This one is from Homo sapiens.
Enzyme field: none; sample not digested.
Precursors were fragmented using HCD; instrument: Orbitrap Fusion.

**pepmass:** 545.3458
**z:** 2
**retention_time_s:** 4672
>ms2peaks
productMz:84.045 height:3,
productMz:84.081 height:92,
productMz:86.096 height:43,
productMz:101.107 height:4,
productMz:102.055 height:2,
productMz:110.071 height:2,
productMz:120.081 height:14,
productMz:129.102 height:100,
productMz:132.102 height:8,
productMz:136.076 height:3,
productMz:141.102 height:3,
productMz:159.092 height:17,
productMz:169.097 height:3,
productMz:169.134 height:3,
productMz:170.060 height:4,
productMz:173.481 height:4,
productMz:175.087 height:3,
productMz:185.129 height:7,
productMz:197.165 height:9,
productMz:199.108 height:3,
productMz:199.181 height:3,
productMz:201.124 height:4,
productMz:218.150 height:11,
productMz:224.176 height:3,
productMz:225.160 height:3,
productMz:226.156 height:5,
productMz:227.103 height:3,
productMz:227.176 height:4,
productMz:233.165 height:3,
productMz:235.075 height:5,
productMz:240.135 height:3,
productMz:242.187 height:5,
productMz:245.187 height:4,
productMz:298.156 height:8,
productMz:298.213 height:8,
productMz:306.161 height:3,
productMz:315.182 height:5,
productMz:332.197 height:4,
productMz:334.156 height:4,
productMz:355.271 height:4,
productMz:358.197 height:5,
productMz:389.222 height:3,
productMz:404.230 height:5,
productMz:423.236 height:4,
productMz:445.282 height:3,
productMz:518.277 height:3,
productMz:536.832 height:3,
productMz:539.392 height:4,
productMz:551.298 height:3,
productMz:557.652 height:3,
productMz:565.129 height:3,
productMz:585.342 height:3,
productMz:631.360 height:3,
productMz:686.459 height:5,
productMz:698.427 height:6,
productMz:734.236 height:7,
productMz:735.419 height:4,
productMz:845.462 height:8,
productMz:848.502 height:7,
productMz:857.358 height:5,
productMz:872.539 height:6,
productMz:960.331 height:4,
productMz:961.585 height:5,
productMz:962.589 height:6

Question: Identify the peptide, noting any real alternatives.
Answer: KLIALFWKA
How sure: 0.99
Other candidates: -

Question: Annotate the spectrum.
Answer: 84.081 -> K-17 immonium, 86.096 -> L/I immonium, 101.107 -> a1, 120.081 -> F immonium, 159.092 -> W immonium, 201.124 -> y2-17, 218.150 -> y2, 224.176 -> b2-18, 225.160 -> b2-17, 242.187 -> b2, 298.213 -> int LIA, 332.197 -> int ALF, 355.271 -> b3, 404.230 -> y3, 445.282 -> int IALF, 518.277 -> int ALFW, 536.832 -> precursor-17(2+), 539.392 -> b5, 551.298 -> y4, 686.459 -> b6, 735.419 -> y6, 848.502 -> y7, 872.539 -> b7, 961.585 -> y8, 962.589 -> y8+i

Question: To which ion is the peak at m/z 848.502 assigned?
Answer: Peak at m/z 848.502, assigned y7: the last 7 residues (IALFWKA), charge 1+.

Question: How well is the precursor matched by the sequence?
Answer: Taking 545.3446 as the calculated m/z, the error equals +2.2 ppm.